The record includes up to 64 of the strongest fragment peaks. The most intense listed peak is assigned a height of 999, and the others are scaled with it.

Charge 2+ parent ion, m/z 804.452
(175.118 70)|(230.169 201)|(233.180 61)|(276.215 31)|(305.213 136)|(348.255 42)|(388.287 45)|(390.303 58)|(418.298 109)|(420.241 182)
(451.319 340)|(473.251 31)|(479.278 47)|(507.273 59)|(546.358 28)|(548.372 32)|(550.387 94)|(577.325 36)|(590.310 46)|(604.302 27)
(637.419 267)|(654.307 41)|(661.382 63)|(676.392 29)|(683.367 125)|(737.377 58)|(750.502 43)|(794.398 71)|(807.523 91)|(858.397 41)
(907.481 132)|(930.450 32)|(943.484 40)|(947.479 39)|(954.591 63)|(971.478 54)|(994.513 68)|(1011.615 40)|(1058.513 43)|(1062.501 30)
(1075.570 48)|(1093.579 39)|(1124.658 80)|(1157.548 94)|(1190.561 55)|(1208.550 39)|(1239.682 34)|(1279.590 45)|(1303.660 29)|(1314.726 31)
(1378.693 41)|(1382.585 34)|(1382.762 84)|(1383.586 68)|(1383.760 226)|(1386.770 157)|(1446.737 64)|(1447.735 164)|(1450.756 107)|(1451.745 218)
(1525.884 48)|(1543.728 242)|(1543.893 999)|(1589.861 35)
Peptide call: [+304.2071]-DSM[+15.9949]FGISVK[+304.2071]
Certainty: 0.99
Other contenders: none in contention
Modifications: a TMTpro tag on the N-terminus, oxidation on M3 and a TMTpro tag on K9; Bonds covered: 8 of 8; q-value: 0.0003; Source protein: Integrin alpha-6 (Itga6, Q61739); Location: 374-382; Measured neutral mass: 1606.889 Da
Marked peaks:
(175.118 70) "?"|(230.169 201) "?"|(233.180 61) "?"|(276.215 31) "?"|(305.213 136) "cleaved tag"|(348.255 42) "?"|(388.287 45) "?"|(390.303 58) "?"|(418.298 109) "?"|(420.241 182) "b1"
(451.319 340) "y1"|(473.251 31) "?"|(479.278 47) "a2"|(507.273 59) "b2"|(546.358 28) "?"|(548.372 32) "?"|(550.387 94) "y2"|(577.325 36) "?"|(590.310 46) "b3-CH4SO"|(604.302 27) "?"
(637.419 267) "y3"|(654.307 41) "b3"|(661.382 63) "?"|(676.392 29) "?"|(683.367 125) "?"|(737.377 58) "b4-CH4SO"|(750.502 43) "y4"|(794.398 71) "b5-CH4SO"|(807.523 91) "y5"|(858.397 41) "b5"
(907.481 132) "b6-CH4SO"|(930.450 32) "?"|(943.484 40) "a6"|(947.479 39) "?"|(954.591 63) "y6"|(971.478 54) "b6"|(994.513 68) "b7-CH4SO"|(1011.615 40) "?"|(1058.513 43) "b7"|(1062.501 30) "?"
(1075.570 48) "?"|(1093.579 39) "b8-CH4SO"|(1124.658 80) "y8-CH4SO"|(1157.548 94) "?"|(1190.561 55) "?"|(1208.550 39) "?"|(1239.682 34) "?"|(1279.590 45) "?"|(1303.660 29) "?"|(1314.726 31) "?"
(1378.693 41) "?"|(1382.585 34) "?"|(1382.762 84) "?"|(1383.586 68) "?"|(1383.760 226) "?"|(1386.770 157) "?"|(1446.737 64) "?"|(1447.735 164) "?"|(1450.756 107) "?"|(1451.745 218) "?"
(1525.884 48) "?"|(1543.728 242) "?"|(1543.893 999) "?"|(1589.861 35) "?"

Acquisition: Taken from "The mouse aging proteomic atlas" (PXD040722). This sample is of Mus musculus origin. Sample conditions: strain: C57BL/6J; genotype: wild type; mixed in run: ages 6, 15, 24 and 30 months. The proteins were cleaved with trypsin. MS instrument: Orbitrap Fusion Lumos.